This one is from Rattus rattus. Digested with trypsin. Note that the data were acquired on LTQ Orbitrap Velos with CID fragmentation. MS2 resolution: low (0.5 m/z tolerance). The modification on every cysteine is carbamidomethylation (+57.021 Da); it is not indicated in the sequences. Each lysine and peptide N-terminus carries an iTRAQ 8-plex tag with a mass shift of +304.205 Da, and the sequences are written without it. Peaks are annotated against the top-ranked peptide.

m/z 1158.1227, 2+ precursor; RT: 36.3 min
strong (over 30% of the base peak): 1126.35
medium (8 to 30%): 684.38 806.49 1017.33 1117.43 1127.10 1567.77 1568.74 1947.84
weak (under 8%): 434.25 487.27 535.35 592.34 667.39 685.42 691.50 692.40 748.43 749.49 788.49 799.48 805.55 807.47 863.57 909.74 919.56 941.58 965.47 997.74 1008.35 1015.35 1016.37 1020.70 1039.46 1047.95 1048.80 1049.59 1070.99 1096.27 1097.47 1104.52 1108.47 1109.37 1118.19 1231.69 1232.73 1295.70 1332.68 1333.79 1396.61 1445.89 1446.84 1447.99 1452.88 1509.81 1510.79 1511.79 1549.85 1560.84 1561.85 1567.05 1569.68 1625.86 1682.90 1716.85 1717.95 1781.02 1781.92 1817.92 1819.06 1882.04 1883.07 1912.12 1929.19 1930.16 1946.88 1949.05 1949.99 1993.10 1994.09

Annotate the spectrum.
487.27 y4+
748.43 y6+ +NM(+15.99)
1509.81 y10+
434.25 b1+ +E
592.34 b3+ +TG
691.50 b4+ +V
806.49 b5+ +D
919.56 b6+ +L
1452.88 b8+ +TK
1567.77 b9+ +D
1883.07 b12-NH3+
692.40 b4+ 13C
749.49 y6+ 13C
807.47 b5+ 13C
1510.79 y10+ 13C
1568.74 b9+ 13C

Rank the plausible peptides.
  ETGVDLTKDNM(+15.99)ALQR | 99%

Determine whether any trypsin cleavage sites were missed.
1: after K8.

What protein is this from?
Stress-70 protein, mitochondrial (Hspa9, P48721, Rattus norvegicus), residues 293 to 307.

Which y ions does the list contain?
y4, y6 and y10.